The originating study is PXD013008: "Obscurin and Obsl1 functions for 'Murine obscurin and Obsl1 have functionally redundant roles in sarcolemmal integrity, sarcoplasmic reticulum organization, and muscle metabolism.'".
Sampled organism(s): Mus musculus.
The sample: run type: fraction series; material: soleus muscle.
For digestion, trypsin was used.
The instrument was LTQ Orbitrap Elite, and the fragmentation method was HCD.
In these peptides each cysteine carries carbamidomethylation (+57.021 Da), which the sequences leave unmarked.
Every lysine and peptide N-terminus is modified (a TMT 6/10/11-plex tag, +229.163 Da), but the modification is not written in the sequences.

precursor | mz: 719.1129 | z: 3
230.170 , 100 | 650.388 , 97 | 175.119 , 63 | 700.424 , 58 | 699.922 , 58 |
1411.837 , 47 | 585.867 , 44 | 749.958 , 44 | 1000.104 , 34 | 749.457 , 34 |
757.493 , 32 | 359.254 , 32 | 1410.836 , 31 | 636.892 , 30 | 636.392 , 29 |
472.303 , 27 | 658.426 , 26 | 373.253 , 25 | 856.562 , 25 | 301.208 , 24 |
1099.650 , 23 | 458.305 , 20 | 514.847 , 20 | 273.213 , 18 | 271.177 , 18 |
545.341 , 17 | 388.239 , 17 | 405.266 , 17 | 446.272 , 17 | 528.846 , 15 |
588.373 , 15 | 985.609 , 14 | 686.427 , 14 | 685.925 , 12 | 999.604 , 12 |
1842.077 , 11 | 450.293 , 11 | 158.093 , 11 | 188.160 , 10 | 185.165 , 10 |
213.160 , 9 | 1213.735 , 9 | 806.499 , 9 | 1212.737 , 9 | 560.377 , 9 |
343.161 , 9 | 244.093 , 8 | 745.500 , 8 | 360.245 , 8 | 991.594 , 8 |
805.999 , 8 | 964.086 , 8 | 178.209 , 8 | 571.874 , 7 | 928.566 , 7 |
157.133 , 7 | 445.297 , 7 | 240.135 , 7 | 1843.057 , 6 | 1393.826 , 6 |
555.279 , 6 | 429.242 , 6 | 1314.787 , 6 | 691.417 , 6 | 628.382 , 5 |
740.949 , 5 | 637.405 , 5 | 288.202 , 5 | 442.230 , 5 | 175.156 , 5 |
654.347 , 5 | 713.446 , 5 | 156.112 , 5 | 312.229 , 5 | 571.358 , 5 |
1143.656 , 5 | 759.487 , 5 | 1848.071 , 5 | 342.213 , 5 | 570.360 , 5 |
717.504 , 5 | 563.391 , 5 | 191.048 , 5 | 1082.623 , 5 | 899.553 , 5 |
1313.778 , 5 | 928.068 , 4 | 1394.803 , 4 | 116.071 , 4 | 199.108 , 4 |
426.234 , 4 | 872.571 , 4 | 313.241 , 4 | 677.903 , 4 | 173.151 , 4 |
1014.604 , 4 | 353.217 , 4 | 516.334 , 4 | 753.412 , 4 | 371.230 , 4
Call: ASKPTLNEVVIVSAIR, probability 0.99
Protein match: Acetyl-CoA acetyltransferase, mitochondrial (Acat1, Q8QZT1)
Protein's organism: Mus musculus
Observed mass: 2154.317 Da
Residues whose order the peaks leave open: S13-A14
Marked peaks:
158.093	y1-NH3
175.119	y1
185.165	int(VI-CO)
199.108	int(PT)
213.160	int(VI)
230.170	tag ion
244.093	int(NE)
271.177	y2-NH3
273.213	a1
288.202	y2
301.208	b1
312.229	int(VVI)
342.213	y3-NH3
343.161	int(NEV)
360.245	a2
371.230	int(IVSA)
373.253	b3++
388.239	b2
426.234	int(PTLN)
429.242	y4-NH3
442.230	int(NEVV)
445.297	int(SK)
446.272	y4
472.303	b5++
528.846	b6++
545.341	y5
555.279	int(PTLNE)
585.867	b7++
650.388	b8++
654.347	int(PTLNEV)
658.426	y6
699.922	b9++
700.424	b9++ iso1
717.504	a3
740.949	b10-NH3++
745.500	b3
749.457	b10++
749.958	b10++ iso1
757.493	y7
805.999	b11++
806.499	b11++ iso1
856.562	y8
928.068	y15++
928.566	y15++ iso1
985.609	y9
1082.623	y10-NH3
1099.650	y10
1212.737	y11
1213.735	y11 iso1
1313.778	y12
1314.787	y12 iso1
1410.836	y13
1411.837	y13 iso1